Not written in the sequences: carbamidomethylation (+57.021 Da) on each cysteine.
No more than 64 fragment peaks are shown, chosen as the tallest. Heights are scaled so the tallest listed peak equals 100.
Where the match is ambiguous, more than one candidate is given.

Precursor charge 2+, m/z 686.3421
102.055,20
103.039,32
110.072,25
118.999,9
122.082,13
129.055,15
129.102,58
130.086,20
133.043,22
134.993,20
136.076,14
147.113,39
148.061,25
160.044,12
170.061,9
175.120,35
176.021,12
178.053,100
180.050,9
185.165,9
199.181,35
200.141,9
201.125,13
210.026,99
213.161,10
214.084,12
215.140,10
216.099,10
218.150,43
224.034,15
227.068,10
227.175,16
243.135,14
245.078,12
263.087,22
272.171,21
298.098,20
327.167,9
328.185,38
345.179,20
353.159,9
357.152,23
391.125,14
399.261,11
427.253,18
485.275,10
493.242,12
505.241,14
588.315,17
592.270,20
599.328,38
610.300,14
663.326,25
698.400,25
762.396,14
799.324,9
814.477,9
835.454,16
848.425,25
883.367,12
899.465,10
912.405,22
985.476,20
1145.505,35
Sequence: ILCHCVELEAK, firm
Mods: only the fixed ones | Chemical formula: C58H98N16O18S2 | Theoretical neutral mass: 1370.6686 Da | Precursor mass error: +0.7 ppm | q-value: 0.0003 | Species: Saccharomyces cerevisiae | Observed mass: 1370.670 Da | Order taken from the database: C5-E7, L8-E9
Fragment annotation:
ion	m/z
immonium E	102.055
immonium H	110.072
y1-18	129.102
y1-17	130.086
immonium C(cam)	133.043
y1	147.113
a2	199.181
y2-18	200.141
y2-17	201.125
y2	218.150
b2	227.175
y8(2+)	493.242
y7	848.425
b7	912.405
y8	985.476
y9	1145.505

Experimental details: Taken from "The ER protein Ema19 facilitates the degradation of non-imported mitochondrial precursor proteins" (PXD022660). Organisms in this study: Chlamydomonas reinhardtii and Saccharomyces cerevisiae. Sample details: material: cell lysate; medium: full medium with 2% glucose; extract: GFP-Trap co-immunoprecipitation, on-bead tryptic digest. Digested with trypsin. Which instrument? Q Exactive HF. Peaks come from MaxQuant's processed lists, in which most multiply charged fragments are given as 1+.